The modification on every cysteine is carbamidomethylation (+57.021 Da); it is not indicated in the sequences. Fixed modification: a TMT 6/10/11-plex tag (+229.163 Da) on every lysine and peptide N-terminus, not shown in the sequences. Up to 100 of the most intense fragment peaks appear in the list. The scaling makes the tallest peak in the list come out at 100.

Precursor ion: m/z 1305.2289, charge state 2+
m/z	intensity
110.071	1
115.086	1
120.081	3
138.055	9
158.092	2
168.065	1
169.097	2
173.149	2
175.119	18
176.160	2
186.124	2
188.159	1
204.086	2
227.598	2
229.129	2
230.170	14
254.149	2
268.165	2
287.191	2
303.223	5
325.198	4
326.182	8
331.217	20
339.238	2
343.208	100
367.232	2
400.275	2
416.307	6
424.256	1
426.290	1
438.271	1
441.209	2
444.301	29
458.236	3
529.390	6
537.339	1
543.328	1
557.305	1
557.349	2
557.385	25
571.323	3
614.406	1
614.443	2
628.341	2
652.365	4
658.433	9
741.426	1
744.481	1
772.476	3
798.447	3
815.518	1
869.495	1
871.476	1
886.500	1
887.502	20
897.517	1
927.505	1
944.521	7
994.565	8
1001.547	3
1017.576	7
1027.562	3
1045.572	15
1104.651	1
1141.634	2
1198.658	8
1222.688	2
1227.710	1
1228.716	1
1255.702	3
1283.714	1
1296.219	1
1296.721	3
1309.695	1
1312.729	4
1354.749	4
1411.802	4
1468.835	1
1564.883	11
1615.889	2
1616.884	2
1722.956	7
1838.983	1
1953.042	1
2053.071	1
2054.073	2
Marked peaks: 175.119: y1; 343.208: y3; 458.236: y4; 557.305: y5; 628.341: y6; 741.426: y7; 798.447: y8; 897.517: y9; 994.565: y10; 1141.634: y11; 1198.658: y12; 1354.749: y14; 1564.883: y16; 1722.956: y18; 2053.071: y21; 331.217: b1; 444.301: b2; 557.385: b3; 658.433: b4; 772.476: b5; 887.502: b6; 944.521: b7; 1045.572: b8; 1255.702: b10; 1312.729: b11; 1411.802: b12; 1615.889: b14; 158.092: y1-NH3; 229.129: y2-NH3; 325.198: y3-H2O; 326.182: y3-NH3; 441.209: y4-NH3; 426.290: b2-H2O; 869.495: b6-H2O; 927.505: b7-NH3; 1027.562: b8-H2O; 303.223: a1; 416.307: a2; 529.390: a3; 744.481: a5; 1017.576: a8; 1227.710: a10; 1296.219: parent-H2O++; 1296.721: parent-NH3++; 169.097: internal PA; 254.149: internal PVG; 268.165: internal PLG; 367.232: internal PLGV; 424.256: internal PLGVG; 438.271: internal PVGIA; 537.339: internal PVGIAV; 571.323: internal PLGVGF; 120.081: imm. F; 230.170: intact tag; 1228.716: a10 13C; 1616.884: b14 13C; 2054.073: y21 13C
Candidates, best first:
- TLITNDGTPLGVGFPVGIAVDPAR: near certain, 99%
Modified residues: only the fixed ones
Formula: C115[13C]4H194N29[15N]O35
Monoisotopic mass: 2608.4427 Da
Mass error: +0.2 ppm
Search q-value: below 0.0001
Source protein: Low-density lipoprotein receptor-related protein 2 (Lrp2, A2ARV4)
Location: 1860-1883
Protein's organism: Mus musculus
Precursor neutral mass: 2608.443 Da
Residues whose order the peaks leave open: P9-L10, P22-A23

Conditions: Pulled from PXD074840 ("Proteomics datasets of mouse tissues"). The sample under study is from Mus musculus. Recorded for this sample: strain: C57BL/6N; sex: male and female mixed in TMT set. Peptides were produced with trypsin as the protease. Precursors were fragmented using HCD; instrument: Orbitrap Exploris 240.